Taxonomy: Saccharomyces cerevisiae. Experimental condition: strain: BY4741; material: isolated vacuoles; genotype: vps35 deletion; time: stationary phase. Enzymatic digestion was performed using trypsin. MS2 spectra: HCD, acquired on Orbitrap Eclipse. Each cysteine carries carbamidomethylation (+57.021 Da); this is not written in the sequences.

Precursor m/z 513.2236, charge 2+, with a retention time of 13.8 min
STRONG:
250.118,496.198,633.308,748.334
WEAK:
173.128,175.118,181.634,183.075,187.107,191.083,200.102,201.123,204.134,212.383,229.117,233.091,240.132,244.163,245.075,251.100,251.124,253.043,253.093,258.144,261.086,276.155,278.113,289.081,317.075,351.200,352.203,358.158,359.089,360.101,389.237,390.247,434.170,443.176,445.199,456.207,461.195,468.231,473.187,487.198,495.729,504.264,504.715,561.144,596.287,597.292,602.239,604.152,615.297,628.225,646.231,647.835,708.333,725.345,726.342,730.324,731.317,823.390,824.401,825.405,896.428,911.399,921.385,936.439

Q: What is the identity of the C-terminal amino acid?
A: K, that is, lysine.

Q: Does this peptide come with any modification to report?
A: No, nothing to report.

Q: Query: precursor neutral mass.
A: Evaluating 2 × (m/z − 1.00728) gives 1024.433 Da.

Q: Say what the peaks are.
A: 201.123 int. DI-CO | 229.117 int. DI | 245.075 int. DE | 250.118 a2 | 258.144 y2-H2O | 261.086 b2-NH3 | 276.155 y2 | 278.113 b2 | 358.158 int. EDI | 360.101 int. DED | 389.237 y3 | 473.187 int. DEDI | 504.264 y4 | 504.715 prec-NH3²⁺ | 615.297 y5-H2O | 633.308 y5 | 730.324 y6-H2O | 748.334 y6 | 911.399 y7

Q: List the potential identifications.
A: {"NYDEDIEK": "very strong, 99%"}